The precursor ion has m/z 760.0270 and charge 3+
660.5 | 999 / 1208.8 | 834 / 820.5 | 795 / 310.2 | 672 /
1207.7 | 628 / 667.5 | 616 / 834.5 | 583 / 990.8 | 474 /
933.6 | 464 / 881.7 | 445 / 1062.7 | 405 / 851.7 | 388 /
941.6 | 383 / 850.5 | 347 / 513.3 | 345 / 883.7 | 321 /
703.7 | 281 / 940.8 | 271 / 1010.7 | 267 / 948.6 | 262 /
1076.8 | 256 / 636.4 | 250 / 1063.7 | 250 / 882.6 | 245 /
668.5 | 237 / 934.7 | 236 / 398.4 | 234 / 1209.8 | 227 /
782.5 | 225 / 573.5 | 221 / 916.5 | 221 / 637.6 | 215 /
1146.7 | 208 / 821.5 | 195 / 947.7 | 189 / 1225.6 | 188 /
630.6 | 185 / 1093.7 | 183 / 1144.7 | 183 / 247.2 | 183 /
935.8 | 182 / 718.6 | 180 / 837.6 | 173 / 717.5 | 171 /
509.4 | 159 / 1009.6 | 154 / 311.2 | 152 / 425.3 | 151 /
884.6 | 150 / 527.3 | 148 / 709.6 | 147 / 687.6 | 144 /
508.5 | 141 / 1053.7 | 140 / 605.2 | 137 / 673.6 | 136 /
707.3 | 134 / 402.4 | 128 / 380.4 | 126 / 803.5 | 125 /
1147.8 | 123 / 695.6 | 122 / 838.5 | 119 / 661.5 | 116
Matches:
1) IGKVDC(+71.04)TQHYELC(+57.02)SGNQVR (leaning)
Neutral mass: 2277.059 Da
Identified fragments: {"b4-H2O": 380.4, "b4": 398.4, "y3": 402.4, "b5": 513.3, "b9++": 527.3, "y5": 573.5, "y6": 660.5, "y6 13C": 661.5, "b11++": 673.6, "b6": 687.6, "y7": 820.5, "y7 13C": 821.5, "b15++": 881.7, "y14++": 883.7, "b8": 916.5, "y8": 933.6, "y8 13C": 934.7, "y16++": 990.8, "b9": 1053.7, "y9": 1062.7, "y9 13C": 1063.7, "y10": 1225.6}

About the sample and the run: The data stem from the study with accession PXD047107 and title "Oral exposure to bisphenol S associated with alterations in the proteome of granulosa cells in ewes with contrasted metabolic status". Sample origin: Ovis aries. Recorded for this sample: strain: Ile-de-France; material: granulosa cells from preovulatory follicles; fraction: gel band 3. The proteins had been digested by trypsin. Acquired on LTQ Orbitrap Velos. The fragment scans are low resolution (about ±0.5 m/z).